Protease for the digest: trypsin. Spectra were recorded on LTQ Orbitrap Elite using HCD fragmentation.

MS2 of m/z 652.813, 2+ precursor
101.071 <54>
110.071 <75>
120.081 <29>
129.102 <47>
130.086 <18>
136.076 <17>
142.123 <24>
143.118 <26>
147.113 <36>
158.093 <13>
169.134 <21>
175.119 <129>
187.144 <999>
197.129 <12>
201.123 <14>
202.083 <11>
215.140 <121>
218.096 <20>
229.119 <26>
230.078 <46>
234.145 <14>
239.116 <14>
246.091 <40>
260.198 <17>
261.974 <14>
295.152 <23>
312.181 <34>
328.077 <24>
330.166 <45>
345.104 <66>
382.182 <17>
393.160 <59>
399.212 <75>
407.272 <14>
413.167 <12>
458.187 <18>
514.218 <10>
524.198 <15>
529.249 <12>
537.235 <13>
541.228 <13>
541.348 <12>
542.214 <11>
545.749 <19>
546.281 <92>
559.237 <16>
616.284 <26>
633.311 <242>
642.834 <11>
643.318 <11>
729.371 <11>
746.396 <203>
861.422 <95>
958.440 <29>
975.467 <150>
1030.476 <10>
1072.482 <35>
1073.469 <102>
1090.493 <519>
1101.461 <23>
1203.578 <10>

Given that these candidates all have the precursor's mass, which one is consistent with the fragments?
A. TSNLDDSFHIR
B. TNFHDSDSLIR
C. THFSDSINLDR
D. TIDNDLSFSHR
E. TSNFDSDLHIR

D

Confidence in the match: 99%
Fragment matches: 110.07 imm H, 120.08 imm F, 158.09 y1-NH3, 175.12 y1, 187.14 a2, 197.13 b2-H2O, 201.12 int(LS), 202.08 int(DN-CO), 215.14 b2, 229.12 int(ID), 230.08 int(DN), 295.15 y2-NH3, 312.18 y2, 330.17 b3, 345.10 int(DND), 382.18 y3-NH3, 399.21 y3, 458.19 int(IDND), 529.25 y4-NH3, 537.24 y9-NH3 2+, 541.23 b5-H2O, 542.21 b5-NH3, 545.75 y9 2+, 546.28 y4, 559.24 b5, 616.28 y5-NH3, 633.31 y5, 729.37 y6-NH3, 746.40 y6, 861.42 y7, 958.44 y8-NH3, 975.47 y8, 1072.48 y9-H2O, 1073.47 y9-NH3, 1090.49 y9, 1203.58 y10